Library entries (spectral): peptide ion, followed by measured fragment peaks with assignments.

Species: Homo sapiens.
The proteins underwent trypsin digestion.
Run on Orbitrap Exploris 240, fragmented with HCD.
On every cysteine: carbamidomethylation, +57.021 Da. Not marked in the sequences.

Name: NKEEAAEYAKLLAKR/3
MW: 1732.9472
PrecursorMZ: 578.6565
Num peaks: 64
102.055 8 imm(E)
129.102 100
136.076 29 imm(Y)
143.118 8
167.055 27
175.118 28 y1
184.107 11
198.123 7
200.139 5 internal AK
201.087 7 internal EA
209.091 33
225.134 6 b2-18
226.118 22 b2-17
239.094 10
243.145 9 b2
259.091 5 internal EE
268.129 6
272.123 6 internal EAA
299.061 10
301.141 10
312.117 8 internal EEA-18
330.129 5 internal EEA
337.149 4
355.069 13
355.161 8 b3-17
356.069 17
357.066 11
359.028 9
364.760 8 y6(2+)
372.186 8 b3
374.250 21 y3
400.281 4 y7(2+)
401.166 5 internal EEAA
418.995 9
475.002 23
481.811 12 y8(2+)
487.333 33 y4
493.013 8
534.965 6
540.641 6 y14(3+)
540.977 9 y14(3+) iso1
543.968 20
561.631 5
562.291 8
567.306 9
572.983 16 precursor-17(3+)
581.846 10 y10(2+)
600.418 45 y5
617.366 18 y11(2+)
672.879 6 y12-18(2+)
673.880 6
681.889 26 y12(2+)
728.510 26 y6
737.408 14 y13-18(2+)
746.409 34 y13(2+)
746.912 39 y13(2+) iso1
772.342 8 b7
799.550 21 y7
887.395 4
902.381 4
962.612 14 y8
1091.659 9 y9
1092.644 4
1162.684 7 y10
Probability: 99%

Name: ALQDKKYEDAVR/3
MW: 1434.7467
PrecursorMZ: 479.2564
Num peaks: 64
101.071 11 imm(Q)
101.108 5 imm(K)
102.055 8 imm(E)
110.071 14
129.093 8
129.102 95
130.086 10
136.075 25 imm(Y)
143.081 6
143.118 8
147.113 18
157.062 5
157.133 100 a2
158.092 6 y1-17
162.610 5
162.622 5
175.071 6
175.119 27 y1
185.128 15 b2
186.123 14
189.087 6
207.379 5
218.150 9
226.083 10
226.118 9
237.123 8
242.149 6 internal LQ
243.134 5
244.130 6 internal DK
257.198 5 internal KK
345.224 29 y3
348.564 6
354.176 8
382.433 5
402.239 5
411.878 15
412.539 13
440.727 10 y7(2+)
444.231 8
455.578 6 y11(3+)
455.912 11 y11(3+) iso1
460.252 30 y4
504.778 20 y8(2+)
509.239 6
562.288 18 y9(2+)
562.798 8
580.274 5
589.294 27 y5
608.305 10
608.799 7
617.310 30 y10-18(2+)
617.810 52 y10-17(2+)
626.318 13 y10(2+)
646.316 6
650.520 7
683.357 6
718.365 6
743.334 7
744.347 6
752.356 55 y6
767.713 6
831.461 7
880.454 30 y7
1008.543 12 y8
Probability: 99%

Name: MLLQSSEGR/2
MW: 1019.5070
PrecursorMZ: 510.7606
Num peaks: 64
101.071 4 imm(Q)
102.055 2 imm(E)
104.053 19 imm(M)
110.071 4
112.087 2 imm(R-17)
124.111 1
129.065 2
129.102 10
130.086 3
131.118 8
136.075 7
141.102 5
143.118 1
147.112 3
157.133 2
158.092 4 y1-17
169.096 7
169.133 2
172.115 25
175.118 7 y1
183.149 6
187.087 1
199.071 1
199.180 7 internal LL-28
211.144 3
215.113 2 y2-17
216.098 2 y4-17(2+)
217.136 100 a2
225.123 4
227.175 2 internal LL
232.140 20 y2
242.149 10 internal LQ
245.131 46 b2
249.160 2
323.151 5 y6-18(2+)
329.182 1 internal LQS
332.156 2 y6(2+)
337.153 1
355.234 1 internal LLQ
358.216 5 b3
361.182 3 y3
379.691 2 y7-18(2+)
380.186 2 y7-17(2+)
424.184 3
448.214 9 y4
475.232 3
517.236 2 y5-18
518.225 1 y5-17
535.246 59 y5
626.239 6
628.273 1
645.292 10 y6-18
646.280 20 y6-17
663.304 50 y6
706.368 2
731.401 2
739.328 9
741.346 6
758.374 3 y7-18
759.362 3 y7-17
776.387 75 y7
834.460 1
852.411 5
889.470 12 y8
Probability: 99%

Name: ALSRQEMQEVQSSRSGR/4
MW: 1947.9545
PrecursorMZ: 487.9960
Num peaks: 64
101.071 10 imm(Q)
102.055 6 imm(E)
104.053 12 imm(M)
110.072 6
129.102 100
130.086 18
136.076 6
147.113 31
157.133 48 a2
173.128 21
175.119 13 y1
185.129 10 b2
185.165 94
186.123 10
201.123 9
213.159 21
214.118 15
227.114 5
228.171 6
260.196 9
285.156 9
308.088 9
325.173 5 y6(2+)
370.706 5
372.725 8
373.221 16
375.168 8
381.730 39
389.200 11 y7(2+)
431.265 18
438.736 27 y8(2+)
456.282 6
473.247 6
478.797 8
501.244 11 internal SRQE
503.259 45 y9(2+)
505.238 6
519.334 18
549.775 5
558.280 7 y10-18(2+)
558.773 18 y10-17(2+)
567.286 28 y10(2+)
577.272 7
582.946 10
583.277 24
588.951 73 y15(3+)
598.337 8
616.348 16
621.308 7
626.646 13 y16(3+)
632.308 14 y6-17
634.360 36
657.364 7 a6
661.328 9
669.358 7
685.363 19 b6
715.414 8
760.356 10
762.454 81
776.352 16
777.367 6
810.487 5
828.494 8
861.529 11
Probability: 99%

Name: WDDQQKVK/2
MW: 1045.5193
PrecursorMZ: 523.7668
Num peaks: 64
101.071 7 imm(Q)
110.071 10
129.102 100 y1-18
130.065 33
130.086 35 y1-17
132.081 27
133.061 7
147.113 53 y1
149.045 6
158.060 45
159.091 88 imm(W)
167.055 22
168.054 6
169.052 16
170.060 22
175.119 6
200.138 9
202.085 8
218.150 18
223.155 7
240.097 6
240.134 8
241.093 5
244.093 6
246.181 14 y2
251.149 9
285.087 19
299.060 14
300.061 18
301.059 68
302.112 6 b2
303.057 33
346.974 8
347.973 7
348.971 12
361.025 7
363.024 7
373.214 6 y6(2+)
374.276 8 y3
419.036 14
419.992 8
467.263 5
487.176 6 internal DDQQ
501.256 8
501.760 9
502.333 6 y4
506.244 6
515.248 20 precursor-17(2+)
599.308 7
616.267 33
647.347 7
714.341 8
718.383 6
729.354 25
731.367 7
745.415 24 y6
800.418 10
805.416 42
828.418 23
860.444 34 y7
871.455 8
872.444 23
899.448 9
900.434 7
Probability: 99%